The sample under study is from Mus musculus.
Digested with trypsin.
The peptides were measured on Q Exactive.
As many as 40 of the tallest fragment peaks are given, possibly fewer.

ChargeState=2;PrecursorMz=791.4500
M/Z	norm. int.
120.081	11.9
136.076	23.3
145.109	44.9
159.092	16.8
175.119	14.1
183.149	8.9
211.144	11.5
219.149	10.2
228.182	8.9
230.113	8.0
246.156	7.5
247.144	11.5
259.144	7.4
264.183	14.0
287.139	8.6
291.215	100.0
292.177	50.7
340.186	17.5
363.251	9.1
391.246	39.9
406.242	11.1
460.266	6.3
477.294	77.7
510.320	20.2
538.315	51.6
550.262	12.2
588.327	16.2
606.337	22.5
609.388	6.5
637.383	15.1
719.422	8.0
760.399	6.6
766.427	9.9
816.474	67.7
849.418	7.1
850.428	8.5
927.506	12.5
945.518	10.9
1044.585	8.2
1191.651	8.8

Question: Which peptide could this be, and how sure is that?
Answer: [+144.1021]-FVFVEPLEWK[+144.1021]
Confidence: 0.99
Alternative assignments: -

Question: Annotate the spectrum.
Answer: 291.215 = y1; 477.294 = y2; 606.337 = y3; 719.422 = y4; 816.474 = y5; 945.518 = y6; 1044.585 = y7; 1191.651 = y8; 292.177 = b1; 391.246 = b2; 538.315 = b3; 637.383 = b4; 766.427 = b5; 460.266 = y2-NH3; 588.327 = y3-H2O; 927.506 = y6-H2O; 264.183 = a1; 363.251 = a2; 510.320 = a3; 609.388 = a4; 183.149 = int PL-CO; 211.144 = int PL; 219.149 = int VF-CO; 247.144 = int VF; 340.186 = int EPL; 120.081 = F immonium; 159.092 = W immonium; 145.109 = intact tag

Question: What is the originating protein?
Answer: Outer dynein arm-docking complex subunit 2 (Odad2, B2RY50), residues 51 to 60.

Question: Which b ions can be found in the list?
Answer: b1, b2, b3, b4 and b5.

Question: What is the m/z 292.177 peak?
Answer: What appears at m/z 292.177 is b1, namely the first residue (F), charge 1+.

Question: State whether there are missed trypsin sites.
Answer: No, none.